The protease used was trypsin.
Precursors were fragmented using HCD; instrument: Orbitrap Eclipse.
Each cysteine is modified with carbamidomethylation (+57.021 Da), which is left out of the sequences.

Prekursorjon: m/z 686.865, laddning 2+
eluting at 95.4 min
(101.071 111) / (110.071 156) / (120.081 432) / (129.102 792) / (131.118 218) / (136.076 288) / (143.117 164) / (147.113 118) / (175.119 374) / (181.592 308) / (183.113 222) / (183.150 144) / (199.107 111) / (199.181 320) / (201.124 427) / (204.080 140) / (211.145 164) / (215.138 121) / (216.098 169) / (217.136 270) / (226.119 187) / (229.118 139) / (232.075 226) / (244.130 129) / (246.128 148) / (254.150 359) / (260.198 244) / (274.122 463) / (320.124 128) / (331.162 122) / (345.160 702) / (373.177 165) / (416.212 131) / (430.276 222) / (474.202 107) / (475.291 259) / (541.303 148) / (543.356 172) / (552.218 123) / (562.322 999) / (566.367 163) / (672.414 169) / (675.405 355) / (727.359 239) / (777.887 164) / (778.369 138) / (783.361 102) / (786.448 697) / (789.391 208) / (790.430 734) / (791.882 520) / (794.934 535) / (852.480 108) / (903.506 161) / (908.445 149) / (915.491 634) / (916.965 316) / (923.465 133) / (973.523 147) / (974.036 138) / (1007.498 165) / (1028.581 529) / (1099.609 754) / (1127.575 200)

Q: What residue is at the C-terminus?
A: Arginine, written R.

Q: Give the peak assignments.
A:
* 175.119 = y1
* 246.128 = a2
* 274.122 = b2
* 345.160 = b3
* 430.276 = y4
* 474.202 = internal-CALE
* 541.303 = y10-H2O²⁺
* 543.356 = y5
* 672.414 = y6
* 786.448 = y7
* 915.491 = y8
* 1028.581 = y9
* 1099.609 = y10

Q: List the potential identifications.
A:
1) ICALENELAALR [very strong, 99%]